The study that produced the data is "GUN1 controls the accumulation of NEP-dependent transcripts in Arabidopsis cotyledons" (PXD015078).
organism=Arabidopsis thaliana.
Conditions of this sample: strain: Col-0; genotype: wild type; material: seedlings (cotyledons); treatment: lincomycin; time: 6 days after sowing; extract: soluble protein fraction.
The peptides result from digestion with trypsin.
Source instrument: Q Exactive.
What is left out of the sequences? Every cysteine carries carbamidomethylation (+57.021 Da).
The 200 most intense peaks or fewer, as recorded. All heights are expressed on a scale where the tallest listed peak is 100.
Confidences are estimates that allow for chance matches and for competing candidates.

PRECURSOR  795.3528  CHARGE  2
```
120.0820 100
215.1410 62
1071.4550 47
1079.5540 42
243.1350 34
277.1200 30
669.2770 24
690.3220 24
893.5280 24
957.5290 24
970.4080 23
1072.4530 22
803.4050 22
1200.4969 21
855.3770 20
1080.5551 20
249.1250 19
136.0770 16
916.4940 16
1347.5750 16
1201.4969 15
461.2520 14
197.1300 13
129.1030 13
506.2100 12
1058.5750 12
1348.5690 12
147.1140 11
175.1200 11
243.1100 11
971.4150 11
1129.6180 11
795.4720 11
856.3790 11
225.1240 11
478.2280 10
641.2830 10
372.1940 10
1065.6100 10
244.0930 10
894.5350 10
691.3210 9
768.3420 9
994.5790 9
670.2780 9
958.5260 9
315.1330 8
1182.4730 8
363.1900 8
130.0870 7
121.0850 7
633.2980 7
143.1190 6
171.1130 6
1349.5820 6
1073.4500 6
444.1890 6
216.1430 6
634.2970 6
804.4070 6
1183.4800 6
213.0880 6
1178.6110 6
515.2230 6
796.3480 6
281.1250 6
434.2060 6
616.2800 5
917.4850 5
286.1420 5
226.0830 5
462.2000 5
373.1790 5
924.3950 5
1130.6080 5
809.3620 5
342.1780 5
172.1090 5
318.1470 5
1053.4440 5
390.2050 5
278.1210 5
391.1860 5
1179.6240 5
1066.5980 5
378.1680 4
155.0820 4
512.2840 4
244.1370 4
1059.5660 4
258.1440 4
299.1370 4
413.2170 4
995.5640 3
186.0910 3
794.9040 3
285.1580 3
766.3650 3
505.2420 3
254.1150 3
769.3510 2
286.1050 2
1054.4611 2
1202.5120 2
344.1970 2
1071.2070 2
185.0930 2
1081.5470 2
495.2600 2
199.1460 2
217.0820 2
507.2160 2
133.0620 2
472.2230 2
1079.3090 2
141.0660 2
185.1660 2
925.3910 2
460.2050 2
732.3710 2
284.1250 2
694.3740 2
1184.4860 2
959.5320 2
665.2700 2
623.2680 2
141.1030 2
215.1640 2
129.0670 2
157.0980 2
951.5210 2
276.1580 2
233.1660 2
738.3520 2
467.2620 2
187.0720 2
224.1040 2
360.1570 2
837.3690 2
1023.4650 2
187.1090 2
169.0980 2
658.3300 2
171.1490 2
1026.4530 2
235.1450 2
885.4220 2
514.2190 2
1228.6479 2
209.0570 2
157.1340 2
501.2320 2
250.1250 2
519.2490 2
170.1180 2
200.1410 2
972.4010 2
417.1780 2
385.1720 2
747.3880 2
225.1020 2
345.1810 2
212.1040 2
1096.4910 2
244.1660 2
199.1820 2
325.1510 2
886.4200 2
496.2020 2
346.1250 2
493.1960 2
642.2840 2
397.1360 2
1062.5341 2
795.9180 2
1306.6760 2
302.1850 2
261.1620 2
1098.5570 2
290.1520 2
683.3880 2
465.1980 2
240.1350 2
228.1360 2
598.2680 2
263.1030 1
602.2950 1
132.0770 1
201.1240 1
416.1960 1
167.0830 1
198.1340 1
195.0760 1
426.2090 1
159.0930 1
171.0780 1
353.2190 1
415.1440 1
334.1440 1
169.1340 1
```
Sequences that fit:
- ELFETDSVYDS[Formyl]EK - 0.85
- other - 0.15
Chemical formula: C69H100N14O29 | Monoisotopic mass: 1588.6781 Da | Precursor error: +8.2 ppm | Explained intensity: 50% | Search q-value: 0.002 | Measured neutral mass: 1588.691 Da | Residues whose order the peaks leave open: E1-L2
Peak identities:
120.0820: imm F
215.1410: a2
1071.4550: y9
243.1350: b2
277.1200: FE internal
669.2770: y5
970.4080: y8
1072.4530: y9 isotope
1200.4969: y10
855.3770: y7
249.1250: FE-CO internal
136.0770: imm Y
1347.5750: y11
1201.4969: y10 isotope
129.1030: y1-H2O
506.2100: y4
1348.5690: y11 isotope
147.1140: y1
971.4150: y8 isotope
856.3790: y7 isotope
225.1240: b2-H2O
372.1940: b3-H2O
768.3420: y6
670.2780: y5 isotope
1182.4730: y10-H2O
130.0870: y1-NH3
121.0850: imm F isotope
1349.5820: y11 2nd isotope
1073.4500: y9 2nd isotope
216.1430: a2 isotope
1183.4800: y10-H2O isotope
373.1790: y3-H2O
1053.4440: y9-H2O
390.2050: b3
278.1210: FE internal isotope
391.1860: y3
378.1680: FET internal
244.1370: b2 isotope
258.1440: y2-H2O
769.3510: y6 isotope
217.0820: TD internal
507.2160: y4 isotope
1184.4860: y10-H2O 2nd isotope
276.1580: y2
233.1660: LF-CO internal
360.1570: FET-H2O internal
837.3690: y7-H2O
187.1090: SV internal
169.0980: SV-H2O internal
501.2320: b4-H2O
519.2490: b4
346.1250: ETD internal
493.1960: FETD internal
261.1620: LF internal
465.1980: DSVY internal
602.2950: b5-H2O